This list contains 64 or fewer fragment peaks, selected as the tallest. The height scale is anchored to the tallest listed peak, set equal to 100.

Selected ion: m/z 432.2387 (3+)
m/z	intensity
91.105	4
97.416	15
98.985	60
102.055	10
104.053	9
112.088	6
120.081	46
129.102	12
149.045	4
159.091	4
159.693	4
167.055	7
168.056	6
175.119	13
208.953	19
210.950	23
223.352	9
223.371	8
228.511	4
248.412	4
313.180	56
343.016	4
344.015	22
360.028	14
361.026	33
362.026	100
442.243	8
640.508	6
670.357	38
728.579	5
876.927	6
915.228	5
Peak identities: 175.119 is y1 +R; 313.180 is y4++ +FFR; 442.243 is b4; 670.357 is b6 +LD; 102.055 is Imm-E; 112.088 is Imm-R-NH3; 120.081 is Imm-F
Sequences that fit: {"RGVELDFFRR": "90%"}
Elemental formula: C58H91N19O15; Calculated mass: 1293.6942 Da; Matched intensity: 31%; Bonds covered: 3 of 9; Observed mass: 1293.694 Da; Residues whose order the peaks leave open: R1-E4, L5-D6, F7-R9

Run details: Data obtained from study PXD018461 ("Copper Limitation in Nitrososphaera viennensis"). Material from Nitrososphaera viennensis EN76 was analysed. Experimental condition: strain: EN76; material: cells; treatment: copper limitation (TETA chelator); time: 13 days; extract: TRIzol protein extract. Proteolysis was carried out with trypsin. Instrument: Q Exactive Plus. Fragments with a clear isotope pattern were recalculated as singly charged ions.